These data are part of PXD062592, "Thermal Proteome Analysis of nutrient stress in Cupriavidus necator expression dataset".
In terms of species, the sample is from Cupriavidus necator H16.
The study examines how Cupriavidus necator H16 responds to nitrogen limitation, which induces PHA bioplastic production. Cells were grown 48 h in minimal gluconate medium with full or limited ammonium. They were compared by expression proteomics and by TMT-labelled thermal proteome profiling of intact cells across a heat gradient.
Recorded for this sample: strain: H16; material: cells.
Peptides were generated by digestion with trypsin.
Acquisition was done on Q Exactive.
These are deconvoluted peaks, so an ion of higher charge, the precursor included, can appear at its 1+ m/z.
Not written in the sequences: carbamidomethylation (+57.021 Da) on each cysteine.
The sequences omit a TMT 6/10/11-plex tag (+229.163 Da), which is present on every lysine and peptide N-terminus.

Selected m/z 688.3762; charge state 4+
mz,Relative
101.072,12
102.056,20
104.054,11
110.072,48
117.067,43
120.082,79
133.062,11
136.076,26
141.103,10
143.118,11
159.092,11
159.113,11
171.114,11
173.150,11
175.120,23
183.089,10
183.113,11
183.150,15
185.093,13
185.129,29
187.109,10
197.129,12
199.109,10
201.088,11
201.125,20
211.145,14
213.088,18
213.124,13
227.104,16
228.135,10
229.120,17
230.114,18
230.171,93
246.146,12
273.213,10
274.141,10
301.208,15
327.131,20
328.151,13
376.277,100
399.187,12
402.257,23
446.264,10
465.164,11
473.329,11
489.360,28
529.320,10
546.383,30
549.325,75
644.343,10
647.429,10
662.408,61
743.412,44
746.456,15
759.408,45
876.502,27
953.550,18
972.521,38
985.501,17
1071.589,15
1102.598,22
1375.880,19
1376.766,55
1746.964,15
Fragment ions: {"imm. Q": 101.07, "imm. H": 110.07, "imm. F": 120.08, "y1": 175.12, "tag ion": 230.17, "a1": 273.21, "b1": 301.21, "internal PDN": 327.13, "b2": 402.26, "b3": 549.33, "b4": 662.41, "b6": 876.50, "y9": 972.52, "y10": 1071.59}
Matches: {"ATFIVDPDNVIQHVSVNNLNVGR": "90%"}
Chemical formula: C118[13C]4H197N34[15N]O37 | Calculated mass: 2749.4714 Da | Mass error: +1.6 ppm | Cleavages seen: 8 of 22 | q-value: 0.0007 | Protein: Alkyl hydroperoxide reductase C (H16_A1460, Q0KBM6) | Residues: 131-153 | Neutral mass: 2749.476 Da | Residues whose order the peaks leave open: V5-D6, P7-H13, S15-G22